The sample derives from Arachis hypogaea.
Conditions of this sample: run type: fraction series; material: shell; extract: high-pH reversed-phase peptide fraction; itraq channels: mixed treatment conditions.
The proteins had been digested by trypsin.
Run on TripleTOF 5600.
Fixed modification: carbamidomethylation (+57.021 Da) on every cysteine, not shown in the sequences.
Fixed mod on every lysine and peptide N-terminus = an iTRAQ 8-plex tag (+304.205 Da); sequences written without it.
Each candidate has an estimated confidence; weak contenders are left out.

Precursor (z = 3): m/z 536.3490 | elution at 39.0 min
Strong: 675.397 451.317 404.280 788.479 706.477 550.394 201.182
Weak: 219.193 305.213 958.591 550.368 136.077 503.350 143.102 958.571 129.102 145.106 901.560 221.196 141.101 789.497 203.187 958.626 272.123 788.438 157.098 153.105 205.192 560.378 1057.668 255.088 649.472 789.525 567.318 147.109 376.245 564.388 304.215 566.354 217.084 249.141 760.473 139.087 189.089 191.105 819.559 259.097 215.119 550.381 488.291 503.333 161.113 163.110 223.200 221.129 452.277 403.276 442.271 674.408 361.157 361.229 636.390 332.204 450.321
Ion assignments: y1 +K = 451.317; y2 +V = 550.381; y4 +GV = 706.477; y5 +I = 819.559; b1 +V = 404.280; b2 +V = 503.350; b3 +G = 560.378; b4 +D = 675.397; b5 +L = 788.479; b6 +I = 901.560; b7 +G = 958.591; b8 +V = 1057.668; internal VG-28 = 129.102; internal VG = 157.098; internal VGD = 272.123; tag ion = 305.213
Best candidate: VVGDLIGVVK
Posterior probability: 99%
Formula: C60[13C]14H131N17[15N]2O19 | Calculated mass: 1606.0279 Da | Precursor error: -1.7 ppm | Explained intensity: 56% | Bond coverage: 9 of 9 | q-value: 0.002 | From protein: Adenylosuccinate synthetase, chloroplastic (PURA, A0A444ZJY2) | Position in protein: 319-328 | Species: Arachis hypogaea | Observed mass: 1606.025 Da | Order not fixed by the main ion series: none